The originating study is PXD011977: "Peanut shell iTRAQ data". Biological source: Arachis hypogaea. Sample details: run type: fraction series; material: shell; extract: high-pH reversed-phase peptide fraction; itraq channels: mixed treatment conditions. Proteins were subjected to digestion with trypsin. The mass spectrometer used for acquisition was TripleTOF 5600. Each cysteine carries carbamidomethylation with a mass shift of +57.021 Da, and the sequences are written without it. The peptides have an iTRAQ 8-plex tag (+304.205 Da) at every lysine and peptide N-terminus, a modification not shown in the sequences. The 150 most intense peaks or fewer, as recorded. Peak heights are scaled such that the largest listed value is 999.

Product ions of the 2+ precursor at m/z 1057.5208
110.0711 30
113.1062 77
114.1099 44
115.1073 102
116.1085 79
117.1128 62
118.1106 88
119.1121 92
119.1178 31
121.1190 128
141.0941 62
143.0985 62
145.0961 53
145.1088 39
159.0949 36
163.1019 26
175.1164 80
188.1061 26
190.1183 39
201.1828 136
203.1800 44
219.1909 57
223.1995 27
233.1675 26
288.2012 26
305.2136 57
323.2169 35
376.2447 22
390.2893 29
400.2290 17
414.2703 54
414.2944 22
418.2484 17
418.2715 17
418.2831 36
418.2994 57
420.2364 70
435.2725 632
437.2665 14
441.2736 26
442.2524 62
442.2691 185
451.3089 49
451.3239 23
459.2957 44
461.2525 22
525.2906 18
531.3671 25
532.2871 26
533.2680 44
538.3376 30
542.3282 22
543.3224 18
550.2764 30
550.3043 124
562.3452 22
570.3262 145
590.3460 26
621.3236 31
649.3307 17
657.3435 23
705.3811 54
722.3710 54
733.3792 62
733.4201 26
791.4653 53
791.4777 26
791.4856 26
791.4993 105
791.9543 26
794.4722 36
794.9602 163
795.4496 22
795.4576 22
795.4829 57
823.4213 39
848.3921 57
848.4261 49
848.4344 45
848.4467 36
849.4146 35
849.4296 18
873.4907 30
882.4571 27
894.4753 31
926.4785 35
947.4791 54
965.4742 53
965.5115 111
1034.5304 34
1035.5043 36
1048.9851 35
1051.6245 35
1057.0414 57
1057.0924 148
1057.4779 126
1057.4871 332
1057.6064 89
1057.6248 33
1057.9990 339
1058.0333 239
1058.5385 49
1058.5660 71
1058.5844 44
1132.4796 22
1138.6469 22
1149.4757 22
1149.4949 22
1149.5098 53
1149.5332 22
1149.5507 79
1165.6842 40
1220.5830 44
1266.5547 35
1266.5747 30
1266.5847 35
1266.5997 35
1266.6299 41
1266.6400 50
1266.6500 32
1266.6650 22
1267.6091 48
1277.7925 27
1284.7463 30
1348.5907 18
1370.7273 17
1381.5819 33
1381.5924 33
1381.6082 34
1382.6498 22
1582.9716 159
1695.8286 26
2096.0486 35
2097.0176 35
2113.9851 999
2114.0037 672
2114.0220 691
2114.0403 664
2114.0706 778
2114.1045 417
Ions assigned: y1 +R 175.1164, y2 +L 288.2012, y3 +F 435.2725, y4 +N(+0.98) 550.3043, y5 +A 621.3236, y6 +T 722.3710, y7 +T 823.4213, y8 +A 894.4753, y9 +A 965.5115, y11 +WD 1266.5997, y12 +D 1381.6082, b1 +H 442.2691, b2 +Q 570.3262, b3 +Y 733.3792, b4 +D 848.4261, b6 +WD 1149.5332, b7 +A 1220.5830, y3-17 418.2484, y4-18 532.2871, y4-17 533.2680, y9-18 947.4791, b6-17 1132.4796, a1 414.2703, a2 542.3282, a3 705.3811, precursor-17^2 1048.9851, precursor 2114.0037, immonium H 110.0711, cleaved tag 305.2136, reporter ion 113.1062, reporter ion 114.1099, reporter ion 115.1073, reporter ion 116.1085, reporter ion 117.1128, reporter ion 118.1106, reporter ion 119.1121, reporter ion 119.1178, reporter ion 121.1190
Likeliest peptide: HQYDWDAATTAN(+0.98)FLR - 98%
PTMs: deamidation on N12
Matched intensity: 29%
Observed mass: 2113.027 Da